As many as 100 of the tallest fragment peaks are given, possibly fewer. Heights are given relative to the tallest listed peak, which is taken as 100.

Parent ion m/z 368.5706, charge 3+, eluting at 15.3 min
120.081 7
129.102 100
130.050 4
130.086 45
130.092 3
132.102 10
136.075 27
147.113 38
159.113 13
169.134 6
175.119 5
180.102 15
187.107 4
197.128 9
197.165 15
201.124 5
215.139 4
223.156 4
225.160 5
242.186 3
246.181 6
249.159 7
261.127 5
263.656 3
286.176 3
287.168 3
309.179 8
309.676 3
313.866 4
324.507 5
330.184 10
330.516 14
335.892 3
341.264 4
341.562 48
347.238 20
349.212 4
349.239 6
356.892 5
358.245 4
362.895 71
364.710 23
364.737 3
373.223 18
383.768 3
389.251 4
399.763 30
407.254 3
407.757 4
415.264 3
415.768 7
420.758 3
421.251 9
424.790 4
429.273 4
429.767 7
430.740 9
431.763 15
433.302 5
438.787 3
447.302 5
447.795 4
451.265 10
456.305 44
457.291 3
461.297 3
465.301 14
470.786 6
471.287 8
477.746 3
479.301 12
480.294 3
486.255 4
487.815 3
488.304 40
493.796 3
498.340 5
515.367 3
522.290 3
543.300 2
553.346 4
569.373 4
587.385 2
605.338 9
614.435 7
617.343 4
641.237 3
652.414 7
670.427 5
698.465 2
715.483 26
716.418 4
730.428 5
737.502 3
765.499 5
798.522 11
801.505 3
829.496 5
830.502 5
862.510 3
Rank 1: KLM(ox)TVRIVK (secure)
Modified residues: oxidation on M3
Molecular formula: C49H94N14O12S
Calculated mass: 1102.6896 Da
Explained intensity: 56%
Cleavages seen: 8 of 8
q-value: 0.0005
Protein match: Small ribosomal subunit protein uS7 (RPS5, P46782)
Position in protein: 86-94
Taxon: Homo sapiens
Stretches of unproven order: none
Ions assigned:
* 129.102 = y1-H2O
* 130.086 = y1-NH3
* 147.113 = y1
* 225.160 = b2-NH3
* 242.186 = b2
* 246.181 = y2
* 347.238 = prec-CH4SO+++
* 349.239 = y6-H2O++
* 358.245 = y6++
* 362.895 = prec-NH3+++
* 364.710 = b6-NH3++
* 373.223 = b6++
* 399.763 = y7-CH4SO++
* 420.758 = b7-H2O++
* 421.251 = b7-NH3++
* 429.767 = b7++
* 431.763 = y7++
* 456.305 = y8-CH4SO++
* 470.786 = b8-NH3++
* 479.301 = b8++
* 488.304 = y8++
* 498.340 = y4-NH3
* 515.367 = y4
* 614.435 = y5
* 715.483 = y6
* 798.522 = y7-CH4SO
* 862.510 = y7

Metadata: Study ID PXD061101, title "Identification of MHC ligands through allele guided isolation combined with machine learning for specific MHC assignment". Organism of origin: Homo sapiens. Sample conditions: strain: LP-1; material: cell line MHC class I immunopeptides; extract: 35% acetonitrile C18 elution. No protease was used to prepare these peptides. MS instrument: Q Exactive | fragmentation: HCD.